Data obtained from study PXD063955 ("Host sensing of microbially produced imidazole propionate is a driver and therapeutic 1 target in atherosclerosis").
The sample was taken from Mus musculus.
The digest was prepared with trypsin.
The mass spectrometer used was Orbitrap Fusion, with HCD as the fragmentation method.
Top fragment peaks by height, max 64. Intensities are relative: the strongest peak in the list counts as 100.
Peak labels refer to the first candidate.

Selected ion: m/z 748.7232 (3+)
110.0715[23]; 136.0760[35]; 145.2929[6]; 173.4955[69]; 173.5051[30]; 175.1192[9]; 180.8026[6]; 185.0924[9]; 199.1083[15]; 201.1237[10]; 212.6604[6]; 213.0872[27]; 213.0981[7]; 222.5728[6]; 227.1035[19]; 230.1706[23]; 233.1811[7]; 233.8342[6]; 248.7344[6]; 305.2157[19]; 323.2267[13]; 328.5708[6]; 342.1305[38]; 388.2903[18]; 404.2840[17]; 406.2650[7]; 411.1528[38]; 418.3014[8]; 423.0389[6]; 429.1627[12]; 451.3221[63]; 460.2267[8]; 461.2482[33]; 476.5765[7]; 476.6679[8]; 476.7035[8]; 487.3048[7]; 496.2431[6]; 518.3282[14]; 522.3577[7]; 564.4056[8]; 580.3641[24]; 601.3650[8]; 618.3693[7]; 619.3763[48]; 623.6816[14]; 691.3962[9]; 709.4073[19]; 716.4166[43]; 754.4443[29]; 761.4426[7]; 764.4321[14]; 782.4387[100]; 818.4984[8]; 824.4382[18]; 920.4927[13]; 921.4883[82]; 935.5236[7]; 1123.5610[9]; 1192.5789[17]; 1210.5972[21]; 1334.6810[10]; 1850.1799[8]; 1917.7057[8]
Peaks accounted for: y1 = 451.32; y2 = 580.36; y3 = 709.41; y4 = 824.44; y5 = 921.49; y5(2+) = 461.25; b1 = 404.28; b2 = 518.33; b3 = 619.38; b4 = 782.44; b7 = 1123.56; b8 = 1210.60; y3-H2O = 691.40; b3-H2O = 601.37; b4-H2O = 764.43; b8-H2O = 1192.58; a4 = 754.44; int(PD-CO) = 185.09; int(PE-CO) = 199.11; int(SL) = 201.12; int(PD) = 213.09; int(PE) = 227.10; int(PED) = 342.13; int(PEDS) = 429.16; immonium Y = 136.08; tag ion = 305.22
Likeliest peptide: [TMTpro]-VNTYPEDSLPDEEK[TMTpro]
Confidence: almost certain, 99%
Alternative assignments: -
Modifications: a TMTpro tag on the N-terminus and a TMTpro tag on K14
Chemical formula: C86[13C]14H156N18[15N]4O35
Calculated monoisotopic mass: 2243.1455 Da
Precursor mass error: +1.0 ppm
Matched intensity: 59%
Source protein: Mitogen-activated protein kinase kinase kinase kinase 5 (Map4k5, Q8BPM2)
Position in protein: 398-411
Organism: Mus musculus
Precursor neutral mass: 2243.148 Da
Residues whose order the peaks leave open: P5-D7